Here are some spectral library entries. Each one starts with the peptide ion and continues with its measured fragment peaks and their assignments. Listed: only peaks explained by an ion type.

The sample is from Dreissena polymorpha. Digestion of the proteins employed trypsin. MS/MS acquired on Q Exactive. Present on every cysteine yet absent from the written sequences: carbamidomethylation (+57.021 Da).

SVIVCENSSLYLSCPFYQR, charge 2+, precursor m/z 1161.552
175.1188	320	y(1)+
185.1646	36	internal-VI-CO
187.1074	479	b(2)+
213.1591	30	internal-VI
260.1056	98	internal-VC
262.0838	33	internal-CE-CO
282.1808	55	b(3)-H2O+
286.1499	31	y(2)-NH3+
290.0804	142	internal-CE
292.1292	26	internal-YQ
300.1918	663	b(3)+
303.1775	190	y(2)+
373.1909	49	internal-IVC
389.1471	43	internal-VCE
399.2589	120	b(4)+
404.1232	154	internal-CEN
466.2384	209	y(3)+
491.1564	111	internal-CENS
613.3096	45	y(4)+
710.3633	848	y(5)+
853.3664	43	y(6)-NH3+
870.3917	532	y(6)+
940.4069	55	y(7)-NH3+
957.4238	999	y(7)+
1070.5072	800	y(8)+
1233.5708	936	y(9)+
1346.6508	298	y(10)+
1433.6855	380	y(11)+
1520.7234	347	y(12)+
1617.7469	44	y(13)-NH3+
1634.7750	288	y(13)+
1763.8190	287	y(14)+
1906.8171	132	y(15)-NH3+
1923.8435	441	y(15)+
2022.8887	118	y(16)+
Certainty: 0.99

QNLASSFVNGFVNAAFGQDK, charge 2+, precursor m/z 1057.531
147.1127	238	y(1)+
225.0978	393	b(2)-H2O+
226.0808	292	b(2)-NH3+
228.1345	325	internal-NL
243.1090	857	b(2)+
262.1395	183	y(2)+
299.1718	160	internal-NLA
338.1828	343	b(3)-H2O+
339.1659	863	b(3)-NH3+
356.1924	627	b(3)+
409.2185	269	b(4)-H2O+
410.2031	599	b(4)-NH3+
427.2286	198	b(4)+
447.2205	717	y(4)+
497.2357	204	b(5)-NH3+
594.2895	999	y(5)+
665.3260	771	y(6)+
736.3597	370	y(7)+
833.3749	249	y(8)-NH3+
850.4068	887	y(8)+
949.4733	453	y(9)+
1048.5238	215	p-H2O++
1049.0127	160	p-NH3++
1096.5447	316	y(10)+
1147.5477	142	b(11)-H2O+
1153.5630	636	y(11)+
1250.5897	208	y(12)-NH3+
1267.6062	828	y(12)+
1366.6678	571	y(13)+
1513.7389	293	y(14)+
1600.7657	320	y(15)+
1687.8082	363	y(16)+
1758.8313	261	y(17)+
Certainty: 0.90